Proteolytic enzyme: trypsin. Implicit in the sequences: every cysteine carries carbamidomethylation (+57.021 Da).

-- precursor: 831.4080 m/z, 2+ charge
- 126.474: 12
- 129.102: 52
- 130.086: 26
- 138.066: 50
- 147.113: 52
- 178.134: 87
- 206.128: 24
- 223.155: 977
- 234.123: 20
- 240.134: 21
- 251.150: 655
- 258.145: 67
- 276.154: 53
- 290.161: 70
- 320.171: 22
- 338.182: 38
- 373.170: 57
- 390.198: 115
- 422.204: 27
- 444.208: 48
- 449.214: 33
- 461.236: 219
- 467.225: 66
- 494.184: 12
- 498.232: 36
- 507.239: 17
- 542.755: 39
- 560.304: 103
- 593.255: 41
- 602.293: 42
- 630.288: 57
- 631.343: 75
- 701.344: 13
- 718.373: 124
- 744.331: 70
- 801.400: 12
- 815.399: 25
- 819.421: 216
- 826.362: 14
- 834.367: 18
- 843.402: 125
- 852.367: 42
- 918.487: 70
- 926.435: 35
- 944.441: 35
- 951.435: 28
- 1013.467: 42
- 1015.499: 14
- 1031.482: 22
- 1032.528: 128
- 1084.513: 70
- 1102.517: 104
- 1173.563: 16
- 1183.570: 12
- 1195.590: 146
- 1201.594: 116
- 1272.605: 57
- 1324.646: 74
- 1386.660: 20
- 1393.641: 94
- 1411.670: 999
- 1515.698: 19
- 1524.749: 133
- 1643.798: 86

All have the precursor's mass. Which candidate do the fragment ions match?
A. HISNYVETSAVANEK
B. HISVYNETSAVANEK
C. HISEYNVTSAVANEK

C, which is HISEYNVTSAVANEK.

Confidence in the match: 99%
Fragment matches:
y13: 1411.670
a2: 223.155
b2: 251.150
y4: 461.236
y8: 819.421
y11: 1195.590
y14: 1524.749
y10: 1032.528
b7: 843.402
y7: 718.373
b11: 1201.594
y3: 390.198
b10: 1102.517
y5: 560.304
y6: 631.343
y12: 1324.646
b10-H2O: 1084.513
b6: 744.331
y9: 918.487
y2-H2O: 258.145
b4: 467.225
b12: 1272.605
b5: 630.288
y3-NH3: 373.170
y2: 276.154
y1-H2O: 129.102
y1: 147.113
y4-NH3: 444.208
b9-H2O: 1013.467
a5: 602.293
b10-H2O(2+): 542.755
b3: 338.182
b8-H2O: 926.435
b8: 944.441
b4-H2O: 449.214
b7(2+): 422.204
y1-NH3: 130.086
a7: 815.399
b9: 1031.482
b3-H2O: 320.171
b13: 1386.660
b14: 1515.698
b9-H2O(2+): 507.239
y10-NH3: 1015.499
y7-NH3: 701.344
y8-H2O: 801.400
SEYN internal: 494.184
b11-H2O: 1183.570